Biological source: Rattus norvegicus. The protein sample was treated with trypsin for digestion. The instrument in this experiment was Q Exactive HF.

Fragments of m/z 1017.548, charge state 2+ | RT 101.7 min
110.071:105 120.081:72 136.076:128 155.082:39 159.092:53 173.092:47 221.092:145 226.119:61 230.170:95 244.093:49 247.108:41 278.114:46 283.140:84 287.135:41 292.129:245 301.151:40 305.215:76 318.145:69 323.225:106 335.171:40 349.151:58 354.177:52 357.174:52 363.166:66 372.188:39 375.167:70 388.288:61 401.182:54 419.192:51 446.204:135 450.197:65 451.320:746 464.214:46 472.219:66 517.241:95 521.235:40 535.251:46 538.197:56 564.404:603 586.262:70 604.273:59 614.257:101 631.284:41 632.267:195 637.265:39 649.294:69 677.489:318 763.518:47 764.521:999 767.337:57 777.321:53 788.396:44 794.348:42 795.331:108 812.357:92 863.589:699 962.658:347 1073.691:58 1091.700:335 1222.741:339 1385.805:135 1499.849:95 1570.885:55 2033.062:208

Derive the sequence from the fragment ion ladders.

Precursor: m/z 1017.548; charge: 2+; neutral mass: 2033.081 Da.

Series: y; read from: C-terminus; start: water plus a proton (19.018):
y1 451.320: +432.302 = K(+304.21)
y2 564.404: +113.084 = L/I
y3 677.489: +113.085 = L/I
y4 764.521: +87.032 = S
y5 863.589: +99.068 = V
y6 962.658: +99.069 = V
y7 1091.700: +129.042 = E
y8 1222.741: +131.041 = M
y9 1385.805: +163.064 = Y
y10 1499.849: +114.044 = N
y11 1570.885: +71.036 = A
From the end of the y ladder to the whole peptide (MH+): 463.20 = unidentified residues

b-ion ladder, read starting at the N-terminus, from a single proton (1.007):
b2 221.092: +220.085 = a gap that may be G + Y (this step gives no order)
b3 292.129: +71.037 = A
b4 363.166: +71.037 = A
b5 464.214: +101.048 = T
b6 535.251: +71.037 = A
b7 649.294: +114.043 = N
b8 812.357: +163.063 = Y

Combined: {220.085}AATANYMEVVSLLK[+304.2071]. These steps give only the mass of each gap. Leu and Ile weigh the same, so both are written L.

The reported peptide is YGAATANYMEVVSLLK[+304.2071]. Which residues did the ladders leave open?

220.085 Da is YG, whose residues add up to 220.085.
The peptide's calculated mass is 2033.083 Da.

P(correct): 0.99
Interpreted peaks: y1 = 451.320, y2 = 564.404, y3 = 677.489, y4 = 764.521, y5 = 863.589, y6 = 962.658, y7 = 1091.700, y8 = 1222.741, y9 = 1385.805, y10 = 1499.849, y11 = 1570.885, b2 = 221.092, b3 = 292.129, b4 = 363.166, b5 = 464.214, b6 = 535.251, b7 = 649.294, b8 = 812.357, y7-H2O = 1073.691, b5-H2O = 446.204, b6-H2O = 517.241, b7-H2O = 631.284, b7-NH3 = 632.267, b8-H2O = 794.348, b8-NH3 = 795.331, a4 = 335.171, int(AT-H2O) = 155.082, int(AT) = 173.092, int(NY) = 278.114, int(TAN) = 287.135, int(GAAT) = 301.151, int(ANY) = 349.151, int(TANY) = 450.197, int(NYME) = 538.197, immonium Y = 136.076, intact tag = 305.215